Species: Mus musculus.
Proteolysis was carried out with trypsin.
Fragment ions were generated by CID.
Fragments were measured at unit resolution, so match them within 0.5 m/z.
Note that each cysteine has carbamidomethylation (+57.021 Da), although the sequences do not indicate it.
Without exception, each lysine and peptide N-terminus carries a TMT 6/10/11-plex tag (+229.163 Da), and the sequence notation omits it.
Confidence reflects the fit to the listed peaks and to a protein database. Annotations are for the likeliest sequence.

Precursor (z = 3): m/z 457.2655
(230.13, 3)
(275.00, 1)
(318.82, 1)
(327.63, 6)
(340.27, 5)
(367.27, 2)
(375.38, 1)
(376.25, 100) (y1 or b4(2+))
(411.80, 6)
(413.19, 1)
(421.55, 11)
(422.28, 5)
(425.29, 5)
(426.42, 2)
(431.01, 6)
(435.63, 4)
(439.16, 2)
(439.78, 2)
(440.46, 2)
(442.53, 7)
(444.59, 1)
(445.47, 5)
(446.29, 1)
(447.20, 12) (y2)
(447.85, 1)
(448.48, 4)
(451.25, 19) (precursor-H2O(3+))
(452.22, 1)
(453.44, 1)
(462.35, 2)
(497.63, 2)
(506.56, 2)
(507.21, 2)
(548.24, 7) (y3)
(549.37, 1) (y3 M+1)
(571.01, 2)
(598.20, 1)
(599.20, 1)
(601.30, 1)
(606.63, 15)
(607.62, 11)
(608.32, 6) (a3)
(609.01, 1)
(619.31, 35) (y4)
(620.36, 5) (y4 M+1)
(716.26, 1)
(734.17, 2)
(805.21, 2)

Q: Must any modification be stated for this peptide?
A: No reportable modification.

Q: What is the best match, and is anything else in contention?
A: RYSDATAK - 99%

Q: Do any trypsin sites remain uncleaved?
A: 1: after R1.

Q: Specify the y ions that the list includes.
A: y2, y3 and y4.

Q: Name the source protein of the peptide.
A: Tax1-binding protein 1 homolog (Tax1bp1, Q3UKC1), residues 223 to 230.